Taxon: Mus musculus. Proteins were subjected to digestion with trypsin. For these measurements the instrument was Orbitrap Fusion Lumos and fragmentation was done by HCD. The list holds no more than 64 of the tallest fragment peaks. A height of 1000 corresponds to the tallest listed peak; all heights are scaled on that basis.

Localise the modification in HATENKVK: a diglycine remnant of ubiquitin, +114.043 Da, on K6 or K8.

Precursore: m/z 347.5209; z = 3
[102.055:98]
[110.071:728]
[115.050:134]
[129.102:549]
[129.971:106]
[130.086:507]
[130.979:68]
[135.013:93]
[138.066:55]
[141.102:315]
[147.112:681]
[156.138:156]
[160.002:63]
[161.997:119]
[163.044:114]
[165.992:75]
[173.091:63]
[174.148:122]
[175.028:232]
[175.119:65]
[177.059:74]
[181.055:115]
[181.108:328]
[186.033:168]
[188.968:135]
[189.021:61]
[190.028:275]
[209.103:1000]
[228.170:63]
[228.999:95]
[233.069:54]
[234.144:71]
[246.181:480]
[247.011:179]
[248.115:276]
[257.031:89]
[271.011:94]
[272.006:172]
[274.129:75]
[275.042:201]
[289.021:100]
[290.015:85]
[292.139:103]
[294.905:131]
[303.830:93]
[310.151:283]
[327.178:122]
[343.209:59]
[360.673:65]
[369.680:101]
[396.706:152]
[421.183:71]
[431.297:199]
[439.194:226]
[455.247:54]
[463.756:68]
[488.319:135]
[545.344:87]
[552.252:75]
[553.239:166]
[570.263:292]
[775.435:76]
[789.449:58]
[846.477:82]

The modification is assigned to K6: HATENK[+114.0429]VK. Fits K6, not K8: y1 at 147.112 and y2 at 246.181.

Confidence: 99%
Fragment assignments:
* 147.112 = y1
* 246.181 = y2
* 488.319 = y3
* 209.103 = b2
* 310.151 = b3
* 439.194 = b4
* 553.239 = b5
* 129.102 = y1-H2O
* 130.086 = y1-NH3
* 228.170 = y2-H2O
* 292.139 = b3-H2O
* 421.183 = b4-H2O
* 181.108 = a2
* 173.091 = internal-AT
* 102.055 = immonium E
* 110.071 = immonium H